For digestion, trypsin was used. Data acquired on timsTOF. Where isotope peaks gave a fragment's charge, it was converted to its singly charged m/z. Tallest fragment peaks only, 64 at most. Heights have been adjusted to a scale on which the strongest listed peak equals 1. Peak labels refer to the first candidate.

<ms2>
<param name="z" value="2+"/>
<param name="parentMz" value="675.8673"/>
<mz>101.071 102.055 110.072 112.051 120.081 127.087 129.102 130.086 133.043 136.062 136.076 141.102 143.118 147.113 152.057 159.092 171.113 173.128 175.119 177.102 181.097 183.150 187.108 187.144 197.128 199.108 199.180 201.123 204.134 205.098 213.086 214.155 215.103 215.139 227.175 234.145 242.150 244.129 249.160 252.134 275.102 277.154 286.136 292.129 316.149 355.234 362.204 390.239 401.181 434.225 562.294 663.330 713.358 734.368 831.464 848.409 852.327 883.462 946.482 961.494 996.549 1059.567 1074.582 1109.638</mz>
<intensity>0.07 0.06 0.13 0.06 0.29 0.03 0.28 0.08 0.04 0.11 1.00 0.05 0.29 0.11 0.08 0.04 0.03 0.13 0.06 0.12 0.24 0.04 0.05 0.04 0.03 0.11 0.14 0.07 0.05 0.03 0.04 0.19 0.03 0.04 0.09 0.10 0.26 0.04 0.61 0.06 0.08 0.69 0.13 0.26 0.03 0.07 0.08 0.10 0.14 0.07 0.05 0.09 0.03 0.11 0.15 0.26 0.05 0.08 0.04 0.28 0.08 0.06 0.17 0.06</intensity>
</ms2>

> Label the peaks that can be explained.
imm Y 136.076
b2 277.154
a2 249.160
y1-H2O 129.102
y9 961.494
y8 848.409
y10 1074.582
int. LI-CO 199.180
y7 734.368
y1 147.113
y2 234.145
b3 390.239
y6 663.330
int. LI 227.175
y1-NH3 130.086
imm Q 101.071
y4 434.225
imm E 102.055

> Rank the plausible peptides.
YLILNATQAESK
ID confidence: 99%
Alternatives: none close

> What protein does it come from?
14-3-3 protein beta/alpha (Ywhab, Q9CQV8), residues 106 to 117.

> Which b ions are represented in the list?
b2 and b3.

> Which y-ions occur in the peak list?
y1, y2, y4, y6, y7, y8, y9 and y10.